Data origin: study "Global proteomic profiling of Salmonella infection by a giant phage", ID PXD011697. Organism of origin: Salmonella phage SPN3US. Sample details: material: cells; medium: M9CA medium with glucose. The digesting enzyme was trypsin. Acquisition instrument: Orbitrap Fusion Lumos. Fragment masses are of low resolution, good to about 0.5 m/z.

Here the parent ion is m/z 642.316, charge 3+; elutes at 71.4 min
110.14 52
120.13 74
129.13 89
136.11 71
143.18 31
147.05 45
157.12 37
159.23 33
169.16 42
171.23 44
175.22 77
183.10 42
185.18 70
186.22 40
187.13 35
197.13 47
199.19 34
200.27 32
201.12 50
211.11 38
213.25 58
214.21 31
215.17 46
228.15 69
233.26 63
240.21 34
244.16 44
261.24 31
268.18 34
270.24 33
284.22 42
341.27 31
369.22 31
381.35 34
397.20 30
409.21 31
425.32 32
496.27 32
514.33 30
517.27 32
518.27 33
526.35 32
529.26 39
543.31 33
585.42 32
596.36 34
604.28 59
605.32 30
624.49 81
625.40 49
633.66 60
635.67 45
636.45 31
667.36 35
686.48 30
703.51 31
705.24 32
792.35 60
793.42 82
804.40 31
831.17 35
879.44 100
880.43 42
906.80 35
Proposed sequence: LFDSINENISSTSINDR [high, 99%]
Modified residues: none
Chemical formula: C80H129N23O32
Monoisotopic mass: 1923.9174 Da
Matched intensity: 23%
Bond coverage: 7 of 16
Neutral mass: 1923.926 Da
Peak assignments:
110.14 52 ?
120.13 74 immonium F
129.13 89 ?
136.11 71 ?
143.18 31 ?
147.05 45 ?
157.12 37 ?
159.23 33 ?
169.16 42 ?
171.23 44 ?
175.22 77 y1
183.10 42 ?
185.18 70 ?
186.22 40 ?
187.13 35 ?
197.13 47 ?
199.19 34 ?
200.27 32 ?
201.12 50 ?
211.11 38 ?
213.25 58 ?
214.21 31 ?
215.17 46 ?
228.15 69 ?
233.26 63 a2
240.21 34 ?
244.16 44 ?
261.24 31 b2
268.18 34 ?
270.24 33 ?
284.22 42 ?
341.27 31 ?
369.22 31 ?
381.35 34 ?
397.20 30 ?
409.21 31 ?
425.32 32 ?
496.27 32 ?
514.33 30 ?
517.27 32 y4
518.27 33 ?
526.35 32 ?
529.26 39 ?
543.31 33 ?
585.42 32 ?
596.36 34 ?
604.28 59 y5
605.32 30 y5 isotope
624.49 81 ?
625.40 49 ?
633.66 60 ?
635.67 45 ?
636.45 31 ?
667.36 35 ?
686.48 30 ?
703.51 31 ?
705.24 32 y6 or b13++
792.35 60 y7
793.42 82 ?
804.40 31 ?
831.17 35 ?
879.44 100 y8
880.43 42 y8 isotope
906.80 35 y16++